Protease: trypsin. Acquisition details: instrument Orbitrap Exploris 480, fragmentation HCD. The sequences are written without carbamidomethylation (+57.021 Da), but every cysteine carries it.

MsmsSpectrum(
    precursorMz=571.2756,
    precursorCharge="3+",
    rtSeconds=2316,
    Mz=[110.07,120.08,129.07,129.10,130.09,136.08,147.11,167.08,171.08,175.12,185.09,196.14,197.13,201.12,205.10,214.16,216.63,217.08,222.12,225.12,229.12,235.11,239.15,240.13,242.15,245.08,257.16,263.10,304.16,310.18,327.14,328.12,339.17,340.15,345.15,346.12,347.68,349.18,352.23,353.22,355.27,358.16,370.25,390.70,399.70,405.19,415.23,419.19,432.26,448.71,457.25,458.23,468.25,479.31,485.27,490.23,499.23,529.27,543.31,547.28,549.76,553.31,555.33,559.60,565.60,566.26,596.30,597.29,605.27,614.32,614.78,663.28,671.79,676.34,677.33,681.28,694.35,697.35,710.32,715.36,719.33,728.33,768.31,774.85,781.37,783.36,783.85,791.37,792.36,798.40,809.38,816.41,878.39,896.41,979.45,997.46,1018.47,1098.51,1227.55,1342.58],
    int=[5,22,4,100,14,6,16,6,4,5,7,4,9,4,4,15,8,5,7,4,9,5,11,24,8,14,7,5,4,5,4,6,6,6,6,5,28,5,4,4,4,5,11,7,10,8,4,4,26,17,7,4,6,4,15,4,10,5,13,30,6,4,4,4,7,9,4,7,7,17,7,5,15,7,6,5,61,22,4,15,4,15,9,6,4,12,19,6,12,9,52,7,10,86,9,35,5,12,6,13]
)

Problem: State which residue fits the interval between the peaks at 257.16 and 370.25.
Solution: A residue mass of 113.08, that of leucine or isoleucine (L/I), matches the observed gap of 113.09.

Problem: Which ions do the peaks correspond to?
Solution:
y(1) 147.11
y(3) 432.26
y(3)^2 216.63
y(4) 547.28
y(5) 694.35
y(5)^2 347.68
y(6) 809.38
y(6)^2 405.19
y(7) 896.41
y(7)^2 448.71
y(8) 997.46
y(8)^2 499.23
y(9) 1098.51
y(9)^2 549.76
y(10) 1227.55
y(11) 1342.58
y(11)^2 671.79
y(12)^2 728.33
y(13)^2 792.36
b(2) 257.16
b(3) 370.25
b(4) 485.27
b(6) 715.36
b(7) 816.41
b(9) 1018.47
b(13)^2 783.36
y(1)-18 129.10
y(1)-17 130.09
y(3)-17 415.23
y(4)-18 529.27
y(5)-18 676.34
y(5)-17 677.33
y(5)-17^2 339.17
y(6)-18 791.37
y(7)-18 878.39
y(8)-18 979.45
y(8)-18^2 490.23
y(10)-18^2 605.27
y(11)-17^2 663.28
y(12)-18^2 719.33
y(13)-17^2 783.85
b(2)-18 239.15
b(2)-17 240.13
b(2)-18^2 120.08
b(3)-18 352.23
b(3)-17 353.22
b(4)-17 468.25
b(5)-18 596.30
b(5)-17 597.29
b(6)-18 697.35
b(6)-18^2 349.18
b(7)-18 798.40
b(7)-18^2 399.70
b(12)-17^2 710.32
b(13)-17^2 774.85
precursor-17^3 565.60
int. ID-28 201.12
int. QI-28 214.16
int. DE-28 217.08
int. ID 229.12
int. DF-28 235.11
int. QI 242.15
int. DE 245.08
int. DF 263.10
int. DET-18 328.12
int. IDE-18 340.15
int. DET 346.12
int. IDE 358.16

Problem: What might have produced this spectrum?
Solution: KQIDETTSDFDREK
Posterior probability: 99%

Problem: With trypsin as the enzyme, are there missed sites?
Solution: The count is 2, after K1 and R12.

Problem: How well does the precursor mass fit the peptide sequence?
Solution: Expected m/z 571.2760; deviation -0.6 ppm.

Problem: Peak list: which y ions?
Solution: y1, y3, y4, y5, y6, y7, y8, y9, y10, y11, y12 and y13.